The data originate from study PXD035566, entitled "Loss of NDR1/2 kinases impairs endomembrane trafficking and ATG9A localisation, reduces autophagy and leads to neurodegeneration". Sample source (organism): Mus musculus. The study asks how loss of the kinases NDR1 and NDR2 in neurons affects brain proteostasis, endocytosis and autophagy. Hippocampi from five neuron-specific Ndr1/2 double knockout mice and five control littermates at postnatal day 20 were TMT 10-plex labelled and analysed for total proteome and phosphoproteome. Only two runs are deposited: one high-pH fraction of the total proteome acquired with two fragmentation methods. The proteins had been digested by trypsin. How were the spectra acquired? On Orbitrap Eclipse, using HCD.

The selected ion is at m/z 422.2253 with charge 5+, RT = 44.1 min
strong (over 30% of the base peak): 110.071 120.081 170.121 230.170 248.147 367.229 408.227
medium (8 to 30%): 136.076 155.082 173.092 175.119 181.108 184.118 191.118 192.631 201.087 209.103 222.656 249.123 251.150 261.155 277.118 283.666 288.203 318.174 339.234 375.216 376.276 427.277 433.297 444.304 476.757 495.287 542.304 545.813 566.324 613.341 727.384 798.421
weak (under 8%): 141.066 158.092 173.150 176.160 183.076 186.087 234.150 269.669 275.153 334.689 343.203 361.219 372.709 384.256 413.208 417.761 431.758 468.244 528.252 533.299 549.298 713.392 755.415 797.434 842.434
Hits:
  (+229.16)-HQAFEAELHANADRIR (0.99)
Share of listed intensity explained: 73%
Bond coverage: 12 of 15
Protein: Spectrin alpha chain, non-erythrocytic 1 (Sptan1, P16546)
Taxon: Mus musculus
Neutral mass: 2106.090 Da
Residues whose order the peaks leave open: A6-E7, N11-D13
Fragment matches: 175.119 (y1), 288.203 (y2), 444.304 (y3), 222.656 (y3(2+)), 372.709 (y6(2+)), 408.227 (y7(2+)), 476.757 (y8(2+)), 318.174 (y8(3+)), 533.299 (y9(2+)), 367.229 (b1), 184.118 (b1(2+)), 495.287 (b2), 248.147 (b2(2+)), 566.324 (b3), 283.666 (b3(2+)), 713.392 (b4), 842.434 (b5), 158.092 (y1-NH3), 427.277 (y3-NH3), 542.304 (y4-NH3), 613.341 (y5-NH3), 727.384 (y6-NH3), 797.434 (y7-H2O), 798.421 (y7-NH3), 468.244 (y8-NH3(2+)), 549.298 (b3-NH3), 275.153 (b3-NH3(2+)), 413.208 (b5-NH3(2+)), 339.234 (a1), 173.092 (internal-EA-CO), 181.108 (internal-HA-CO), 183.076 (internal-EA-H2O), 186.087 (internal-AN), 201.087 (internal-EA), 209.103 (internal-HA), 249.123 (internal-FE-CO), 251.150 (internal-LH), 277.118 (internal-FE), 110.071 (Imm-H), 120.081 (Imm-F), 230.170 (intact tag)